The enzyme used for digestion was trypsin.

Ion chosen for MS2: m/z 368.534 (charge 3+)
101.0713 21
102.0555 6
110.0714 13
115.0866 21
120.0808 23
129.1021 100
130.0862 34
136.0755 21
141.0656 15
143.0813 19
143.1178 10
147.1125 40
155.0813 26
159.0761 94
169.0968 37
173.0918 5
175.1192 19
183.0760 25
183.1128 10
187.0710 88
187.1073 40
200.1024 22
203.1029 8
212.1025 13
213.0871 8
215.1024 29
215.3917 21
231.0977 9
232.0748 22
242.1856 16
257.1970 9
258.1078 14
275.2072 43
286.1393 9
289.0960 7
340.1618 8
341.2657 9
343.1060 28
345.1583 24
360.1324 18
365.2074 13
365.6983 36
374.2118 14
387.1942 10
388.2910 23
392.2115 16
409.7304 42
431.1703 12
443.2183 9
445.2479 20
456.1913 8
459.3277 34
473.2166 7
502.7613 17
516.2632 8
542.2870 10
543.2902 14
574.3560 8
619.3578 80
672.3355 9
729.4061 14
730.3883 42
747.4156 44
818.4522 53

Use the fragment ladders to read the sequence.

The neutral mass calculated from the precursor m/z 368.534 and charge 3+ is 1102.580 Da.

In the y series, reading runs from the C-terminus and begins at water plus a proton (19.018):
y1 147.1125: +128.0947 = K
y2 275.2072: +128.0947 = K
y3 388.2910: +113.0838 = L/I
y4 459.3277: +71.0367 = A
y5 619.3578: +160.0301 = C(+57.02)
y6 747.4156: +128.0578 = Q
y7 818.4522: +71.0366 = A
Subtracting the last y ion from MH+: 285.14 = a gap that could be E + R, or V + W

In the b series, reading runs from the N-terminus and begins at a proton (1.007):
b2 215.1024: +214.0951 = a gap that could be D + V
b3 286.1393: +71.0369 = A

From these steps alone: [214.0951 Da]AAQC[+57.0215]ALKK. L = Leu or Ile.

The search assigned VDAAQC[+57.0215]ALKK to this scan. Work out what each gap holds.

VD weighs 214.095, for the gap of 214.0951.
Calculated mass 1102.580 Da; observed 1102.580 Da.

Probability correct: 0.99
Fragment matches:
101.0713,immonium Q
129.1021,y1-H2O
130.0862,y1-NH3
147.1125,y1
187.1073,a2
215.1024,b2
257.1970,y2-H2O
258.1078,DAA internal
275.2072,y2
286.1393,b3
345.1583,C[+57.0215]AL internal
360.1324,AQC[+57.0215] internal
365.6983,y6-NH3²⁺
374.2118,y6²⁺
388.2910,y3
409.7304,y7²⁺
431.1703,AAQC[+57.0215] internal
445.2479,y8²⁺
459.3277,y4
473.2166,QC[+57.0215]AL internal
502.7613,y9²⁺
619.3578,y5
730.3883,y6-NH3
747.4156,y6
818.4522,y7